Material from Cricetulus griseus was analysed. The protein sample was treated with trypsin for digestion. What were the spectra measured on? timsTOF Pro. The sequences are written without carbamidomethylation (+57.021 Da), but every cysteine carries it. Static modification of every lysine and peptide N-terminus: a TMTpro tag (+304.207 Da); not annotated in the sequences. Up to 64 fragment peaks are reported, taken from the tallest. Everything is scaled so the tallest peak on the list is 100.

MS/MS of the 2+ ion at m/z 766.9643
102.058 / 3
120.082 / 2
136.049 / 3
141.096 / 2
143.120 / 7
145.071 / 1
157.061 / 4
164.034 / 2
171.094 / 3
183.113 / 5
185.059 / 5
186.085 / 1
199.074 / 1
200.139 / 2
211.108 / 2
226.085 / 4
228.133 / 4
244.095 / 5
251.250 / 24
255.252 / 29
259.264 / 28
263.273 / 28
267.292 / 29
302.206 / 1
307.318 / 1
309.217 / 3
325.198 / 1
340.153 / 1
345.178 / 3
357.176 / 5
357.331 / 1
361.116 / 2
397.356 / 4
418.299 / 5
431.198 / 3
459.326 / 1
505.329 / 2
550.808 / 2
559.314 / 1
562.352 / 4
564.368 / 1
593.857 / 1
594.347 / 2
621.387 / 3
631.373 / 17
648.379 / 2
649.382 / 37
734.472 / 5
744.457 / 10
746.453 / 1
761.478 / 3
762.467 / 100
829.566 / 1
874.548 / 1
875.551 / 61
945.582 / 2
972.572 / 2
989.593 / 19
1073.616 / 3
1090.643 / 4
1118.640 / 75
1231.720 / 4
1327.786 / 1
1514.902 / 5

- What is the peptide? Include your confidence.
  ISGSILNELIGL [99%]

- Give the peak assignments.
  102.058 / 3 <?>
120.082 / 2 <?>
136.049 / 3 <?>
141.096 / 2 <?>
143.120 / 7 <?>
145.071 / 1 <?>
157.061 / 4 <?>
164.034 / 2 <?>
171.094 / 3 <?>
183.113 / 5 <?>
185.059 / 5 <?>
186.085 / 1 <?>
199.074 / 1 <?>
200.139 / 2 <internal LN-CO>
211.108 / 2 <?>
226.085 / 4 <?>
228.133 / 4 <internal LN>
244.095 / 5 <?>
251.250 / 24 <?>
255.252 / 29 <?>
259.264 / 28 <?>
263.273 / 28 <?>
267.292 / 29 <?>
302.206 / 1 <y3>
307.318 / 1 <?>
309.217 / 3 <?>
325.198 / 1 <?>
340.153 / 1 <?>
345.178 / 3 <internal SGSI>
357.176 / 5 <internal LNE>
357.331 / 1 <?>
361.116 / 2 <?>
397.356 / 4 <?>
418.299 / 5 <b1>
431.198 / 3 <?>
459.326 / 1 <?>
505.329 / 2 <b2>
550.808 / 2 <?>
559.314 / 1 <?>
562.352 / 4 <b3>
564.368 / 1 <?>
593.857 / 1 <?>
594.347 / 2 <?>
621.387 / 3 <a4>
631.373 / 17 <b4-H2O>
648.379 / 2 <?>
649.382 / 37 <b4>
734.472 / 5 <a5>
744.457 / 10 <b5-H2O>
746.453 / 1 <?>
761.478 / 3 <?>
762.467 / 100 <b5>
829.566 / 1 <?>
874.548 / 1 <?>
875.551 / 61 <b6>
945.582 / 2 <?>
972.572 / 2 <b7-NH3>
989.593 / 19 <b7>
1073.616 / 3 <?>
1090.643 / 4 <a8>
1118.640 / 75 <b8>
1231.720 / 4 <b9>
1327.786 / 1 <b10-NH3>
1514.902 / 5 <?>

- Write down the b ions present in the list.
  b1, b2, b3, b4, b5, b6, b7, b8 and b9.

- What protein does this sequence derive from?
  Cullin-associated NEDD8-dissociated protein 1 isoform X2 (Cand1, A0A9J7F529), residues 730 to 741 (shared; other genes: 1).

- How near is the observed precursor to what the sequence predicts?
  Theoretical m/z = 766.9646, thus error = -0.4 ppm.